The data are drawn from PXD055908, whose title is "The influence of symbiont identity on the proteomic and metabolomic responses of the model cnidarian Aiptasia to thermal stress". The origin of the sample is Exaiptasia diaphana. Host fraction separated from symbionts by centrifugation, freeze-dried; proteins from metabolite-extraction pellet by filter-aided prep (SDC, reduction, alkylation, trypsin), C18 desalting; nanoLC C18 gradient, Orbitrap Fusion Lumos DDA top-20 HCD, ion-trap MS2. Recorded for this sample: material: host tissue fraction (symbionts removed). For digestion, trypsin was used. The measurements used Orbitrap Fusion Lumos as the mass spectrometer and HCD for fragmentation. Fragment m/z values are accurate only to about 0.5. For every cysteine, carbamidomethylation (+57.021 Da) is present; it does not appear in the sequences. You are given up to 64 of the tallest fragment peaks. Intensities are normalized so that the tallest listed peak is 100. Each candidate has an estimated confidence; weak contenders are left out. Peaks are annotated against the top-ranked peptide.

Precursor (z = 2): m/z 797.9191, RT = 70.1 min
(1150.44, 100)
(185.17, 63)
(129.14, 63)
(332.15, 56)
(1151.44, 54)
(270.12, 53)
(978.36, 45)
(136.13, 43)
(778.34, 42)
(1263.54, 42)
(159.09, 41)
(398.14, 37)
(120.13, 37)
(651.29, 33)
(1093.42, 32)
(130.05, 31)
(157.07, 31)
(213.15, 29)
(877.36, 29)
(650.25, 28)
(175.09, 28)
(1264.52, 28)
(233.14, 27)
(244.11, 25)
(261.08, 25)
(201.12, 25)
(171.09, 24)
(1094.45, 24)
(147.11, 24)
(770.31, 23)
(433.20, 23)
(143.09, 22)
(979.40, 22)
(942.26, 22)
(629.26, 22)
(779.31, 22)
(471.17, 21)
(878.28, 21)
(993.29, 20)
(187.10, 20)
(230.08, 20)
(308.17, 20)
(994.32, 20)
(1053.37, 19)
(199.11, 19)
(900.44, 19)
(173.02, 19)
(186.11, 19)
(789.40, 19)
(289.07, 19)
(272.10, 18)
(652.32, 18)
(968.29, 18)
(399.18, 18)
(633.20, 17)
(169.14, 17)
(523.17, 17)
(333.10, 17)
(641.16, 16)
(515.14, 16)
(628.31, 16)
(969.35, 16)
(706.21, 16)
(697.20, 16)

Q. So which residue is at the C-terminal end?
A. R = arginine.

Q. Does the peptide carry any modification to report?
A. Yes, it carries oxidation on M3.

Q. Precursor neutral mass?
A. The value is 1593.824 Da, the product of (m/z − 1.00728) and 2.

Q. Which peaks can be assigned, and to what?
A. 120.13 Imm-F | 157.07 a2 | 175.09 y1 | 185.17 b2 | 332.15 b3 | 633.20 y5-NH3 | 650.25 y5 | 778.34 y6 | 779.31 y6 iso1 | 877.36 y7 | 878.28 y7 iso1 | 978.36 y8 | 979.40 y8 iso1 | 1093.42 y9 | 1094.45 y9 iso1 | 1150.44 y10 | 1151.44 y10 iso1 | 1263.54 y11 | 1264.52 y11 iso1

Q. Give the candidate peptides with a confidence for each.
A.
- AIM[Oxidation]LGDTVQSQLFR [firm, 99%]